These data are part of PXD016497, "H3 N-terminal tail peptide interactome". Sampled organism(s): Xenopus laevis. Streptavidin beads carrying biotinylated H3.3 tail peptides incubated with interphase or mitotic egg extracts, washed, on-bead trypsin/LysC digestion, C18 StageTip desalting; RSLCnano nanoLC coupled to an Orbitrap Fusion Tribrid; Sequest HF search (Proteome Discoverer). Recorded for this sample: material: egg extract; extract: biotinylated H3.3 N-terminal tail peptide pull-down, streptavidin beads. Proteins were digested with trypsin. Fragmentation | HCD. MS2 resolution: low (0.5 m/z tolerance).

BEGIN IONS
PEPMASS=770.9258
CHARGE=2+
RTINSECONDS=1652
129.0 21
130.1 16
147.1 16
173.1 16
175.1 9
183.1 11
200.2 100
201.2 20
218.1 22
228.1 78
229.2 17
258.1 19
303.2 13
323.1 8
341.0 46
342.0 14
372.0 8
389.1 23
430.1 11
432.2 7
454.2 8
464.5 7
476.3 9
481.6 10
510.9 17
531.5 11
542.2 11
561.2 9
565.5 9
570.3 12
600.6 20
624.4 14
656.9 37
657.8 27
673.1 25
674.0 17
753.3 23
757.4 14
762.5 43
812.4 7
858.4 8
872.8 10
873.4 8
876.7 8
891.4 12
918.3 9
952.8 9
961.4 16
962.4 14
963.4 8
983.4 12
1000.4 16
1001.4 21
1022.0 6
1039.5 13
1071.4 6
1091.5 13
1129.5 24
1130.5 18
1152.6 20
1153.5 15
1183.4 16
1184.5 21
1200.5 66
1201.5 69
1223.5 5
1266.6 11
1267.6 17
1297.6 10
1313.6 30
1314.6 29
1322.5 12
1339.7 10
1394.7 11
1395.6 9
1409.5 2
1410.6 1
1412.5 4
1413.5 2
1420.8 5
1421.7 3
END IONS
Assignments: {"147.1": "y1 +K", "389.1": "y3 +NQ", "757.4": "y6 +RVI", "1000.4": "y8 +NE", "1129.5": "y9 +E", "565.5": "y9^2", "1200.5": "y10 +A", "1313.6": "y11 +I", "228.1": "b2 +NL", "341.0": "b3 +I", "1039.5": "b9", "1152.6": "b10 +I", "1266.6": "b11 +N", "1394.7": "b12 +Q", "129.0": "y1-H2O", "258.1": "y2-NH3", "323.1": "b3-H2O", "200.2": "a2", "1130.5": "y9 13C", "1153.5": "b10 13C", "1314.6": "y11 13C", "1395.6": "b12 13C"}
Possible identities:
1. NLIAENERVINQK [99%]
Chemical formula: C65H113N21O22 | Calculated monoisotopic mass: 1539.8369 Da | Mass error: +0.1 ppm | Explained intensity: 43% | Backbone bonds with an ion: 9 of 12 | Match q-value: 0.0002